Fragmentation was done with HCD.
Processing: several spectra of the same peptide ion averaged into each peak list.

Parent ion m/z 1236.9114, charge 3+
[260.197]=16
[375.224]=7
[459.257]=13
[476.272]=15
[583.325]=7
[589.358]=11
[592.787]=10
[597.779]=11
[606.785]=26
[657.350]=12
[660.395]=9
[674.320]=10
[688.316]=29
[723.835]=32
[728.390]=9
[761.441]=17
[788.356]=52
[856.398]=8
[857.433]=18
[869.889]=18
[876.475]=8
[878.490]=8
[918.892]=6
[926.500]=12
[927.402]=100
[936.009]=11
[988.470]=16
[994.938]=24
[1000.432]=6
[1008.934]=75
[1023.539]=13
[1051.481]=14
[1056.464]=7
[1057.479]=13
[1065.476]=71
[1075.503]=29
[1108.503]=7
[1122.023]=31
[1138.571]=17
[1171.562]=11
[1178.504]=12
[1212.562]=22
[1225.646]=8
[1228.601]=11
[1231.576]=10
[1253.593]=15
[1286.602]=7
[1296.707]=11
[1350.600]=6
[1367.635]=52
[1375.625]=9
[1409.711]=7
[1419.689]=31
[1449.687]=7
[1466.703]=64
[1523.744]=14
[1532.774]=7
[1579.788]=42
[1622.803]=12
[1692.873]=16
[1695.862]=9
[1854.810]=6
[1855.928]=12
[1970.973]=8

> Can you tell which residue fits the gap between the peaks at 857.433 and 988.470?
It works out to 131.037, which fits methionine (M) (residue mass 131.040).

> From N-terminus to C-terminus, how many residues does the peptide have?
Number of residues: 32.

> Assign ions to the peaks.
[(260.20, "y2"), (375.22, "y3"), (476.27, "y4"), (589.36, "y5"), (660.40, "y6"), (761.44, "y7"), (876.48, "y8"), (1023.54, "y9"), (1138.57, "y10"), (1253.59, "y11"), (1367.64, "y12"), (1466.70, "y13"), (1579.79, "y14"), (1692.87, "y15"), (1855.93, "y16"), (1970.97, "y17"), (657.35, "b6"), (728.39, "b7"), (857.43, "b8"), (988.47, "b9"), (1075.50, "b10"), (1212.56, "b11"), (606.79, "b11²⁺"), (1375.63, "b12"), (688.32, "b12²⁺"), (723.84, "b13²⁺"), (788.36, "b14²⁺"), (869.89, "b15²⁺"), (927.40, "b16²⁺"), (1008.93, "b17²⁺"), (1065.48, "b18²⁺"), (1122.02, "b19²⁺"), (1171.56, "b20²⁺"), (1350.60, "y12-NH3"), (1449.69, "y13-NH3"), (597.78, "b11-H2O²⁺"), (918.89, "b16-NH3²⁺"), (1056.46, "b18-H2O²⁺")]

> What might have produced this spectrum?
RMAQAVAEMSHYAEYDYLIVNDDFDTALTDLK
How sure: very high